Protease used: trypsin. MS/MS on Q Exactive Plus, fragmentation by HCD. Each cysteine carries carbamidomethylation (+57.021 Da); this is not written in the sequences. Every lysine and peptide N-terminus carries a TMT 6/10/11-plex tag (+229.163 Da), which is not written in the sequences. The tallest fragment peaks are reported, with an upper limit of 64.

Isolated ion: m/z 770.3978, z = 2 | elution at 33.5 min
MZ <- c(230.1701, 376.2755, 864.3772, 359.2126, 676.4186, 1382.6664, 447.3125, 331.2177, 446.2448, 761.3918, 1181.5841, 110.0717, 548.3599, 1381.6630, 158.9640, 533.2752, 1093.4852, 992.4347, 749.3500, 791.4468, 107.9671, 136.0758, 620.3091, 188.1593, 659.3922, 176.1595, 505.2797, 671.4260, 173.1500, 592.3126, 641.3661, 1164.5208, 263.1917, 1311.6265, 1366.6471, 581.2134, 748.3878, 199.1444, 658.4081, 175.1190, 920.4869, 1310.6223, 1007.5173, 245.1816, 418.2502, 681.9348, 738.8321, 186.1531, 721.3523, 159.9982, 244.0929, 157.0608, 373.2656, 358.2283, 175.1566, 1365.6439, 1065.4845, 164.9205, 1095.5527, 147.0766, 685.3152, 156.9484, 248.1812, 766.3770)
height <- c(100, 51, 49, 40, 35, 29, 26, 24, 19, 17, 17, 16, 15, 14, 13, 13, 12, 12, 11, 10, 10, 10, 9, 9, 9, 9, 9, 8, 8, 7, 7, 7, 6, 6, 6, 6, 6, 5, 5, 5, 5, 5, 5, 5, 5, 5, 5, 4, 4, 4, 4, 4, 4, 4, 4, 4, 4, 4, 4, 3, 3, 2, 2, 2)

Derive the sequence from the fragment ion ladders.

A neutral mass of 1538.781 Da follows from the precursor at m/z 770.3978 with charge 2+.

We read the y series from the C-terminus, starting from water plus a proton (19.018):
y1 376.2755: +357.2577 = K(+229.16)
y2 447.3125: +71.0370 = A
y3 548.3599: +101.0474 = T
y4 676.4186: +128.0587 = Q
y5 791.4468: +115.0282 = D
y6 920.4869: +129.0401 = E
y7 1007.5173: +87.0304 = S
y9 1181.5841: +174.0668 = a mass that would fit S + S
From the end of the y ladder to the whole peptide (MH+): 358.20 = E with the terminal +229.16

From the N-terminus, the b series, with one proton (1.007) as its origin:
b1 359.2126: +358.2053 = E with the terminal +229.16
b2 446.2448: +87.0322 = S
b3 533.2752: +87.0304 = S
b4 620.3091: +87.0339 = S
b5 749.3500: +129.0409 = E
b6 864.3772: +115.0272 = D
b7 992.4347: +128.0575 = Q
b8 1093.4852: +101.0505 = T
b9 1164.5208: +71.0356 = A
Step from the last b ion to MH+ less water: 357.26 = K(+229.16)

ESSSEDQTAK is the matched peptide, and its calculated mass is 1538.783 Da.

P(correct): 0.99
Fragment matches: 230.1701 [tag ion] | 244.0929 [int DQ] | 331.2177 [a1+] | 359.2126 [b1+] | 376.2755 [y1+] | 418.2502 [a2+] | 446.2448 [b2+] | 447.3125 [y2+] | 505.2797 [a3+] | 533.2752 [b3+] | 548.3599 [y3+] | 592.3126 [a4+] | 620.3091 [b4+] | 658.4081 [y4-H2O+] | 659.3922 [y4-NH3+] | 676.4186 [y4+] | 721.3523 [a5+] | 749.3500 [b5+] | 761.3918 [precursor-H2O++] | 791.4468 [y5+] | 864.3772 [b6+] | 920.4869 [y6+] | 992.4347 [b7+] | 1007.5173 [y7+] | 1065.4845 [a8+] | 1093.4852 [b8+] | 1164.5208 [b9+] | 1181.5841 [y9+]